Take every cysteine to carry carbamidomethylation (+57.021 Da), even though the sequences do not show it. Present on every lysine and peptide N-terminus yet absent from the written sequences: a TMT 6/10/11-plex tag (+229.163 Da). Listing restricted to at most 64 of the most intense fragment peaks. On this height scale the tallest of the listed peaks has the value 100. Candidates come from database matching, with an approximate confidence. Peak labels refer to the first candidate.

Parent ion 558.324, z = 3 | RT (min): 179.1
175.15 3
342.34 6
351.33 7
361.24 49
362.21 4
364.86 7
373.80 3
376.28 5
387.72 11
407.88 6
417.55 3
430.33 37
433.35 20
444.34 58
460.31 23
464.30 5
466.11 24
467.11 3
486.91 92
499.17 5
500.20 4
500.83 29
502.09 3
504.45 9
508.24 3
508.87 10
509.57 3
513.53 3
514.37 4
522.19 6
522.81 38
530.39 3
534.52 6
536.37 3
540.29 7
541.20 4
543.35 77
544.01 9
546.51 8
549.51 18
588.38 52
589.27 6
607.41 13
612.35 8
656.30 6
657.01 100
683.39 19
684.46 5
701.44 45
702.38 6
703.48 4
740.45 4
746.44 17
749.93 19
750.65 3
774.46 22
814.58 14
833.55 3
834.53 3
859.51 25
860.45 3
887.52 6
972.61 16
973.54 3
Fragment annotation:
y1 +R: 175.15
y2 +W: 361.24
y3 +V: 460.31
y4 +Q: 588.38
y5 +L: 701.44
y5++: 351.33
y6 +L: 814.58
y6++: 407.88
y7++ +L: 464.30
b5: 746.44
b6 +L: 859.51
b6++: 430.33
b7 +L: 972.61
b7++: 486.91
b8++ +L: 543.35
b9++ +Q: 607.41
b10++ +V: 657.01
b11++ +W: 749.93
y5-H2O: 683.39
y2 isotope: 362.21
y4 isotope: 589.27
y5 isotope: 702.38
b6 isotope: 860.45
b7 isotope: 973.54
Likeliest peptide: QESTALLLQVWR
Confidence: near certain
Runners-up: n/a
Mods: only the fixed ones; Elemental formula: C73[13C]4H126N19[15N]O21; Calculated monoisotopic mass: 1671.9511 Da; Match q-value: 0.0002; From protein: Inversin (INVS, Q9Y283); Protein positions: 955-966; Organism: Homo sapiens; Neutral mass: 1671.950 Da

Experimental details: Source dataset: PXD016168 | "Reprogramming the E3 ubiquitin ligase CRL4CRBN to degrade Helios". The sample is from Homo sapiens. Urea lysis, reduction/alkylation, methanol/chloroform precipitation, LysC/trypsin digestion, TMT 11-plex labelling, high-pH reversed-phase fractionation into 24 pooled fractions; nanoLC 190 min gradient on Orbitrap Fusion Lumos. Recorded for this sample: run type: fraction series; strain: Jurkat; material: cells; health: T-cell acute lymphoblastic leukemia cell line; time: 4 hours; tmt channels: vehicle (DMSO) x3, ALV1 1 µM, ALV2 1 µM; fraction: 22. The proteins had been digested by trypsin. Data were collected with CID fragmentation on Orbitrap Fusion Lumos. Low-resolution MS/MS; allow 0.5 m/z on fragment masses.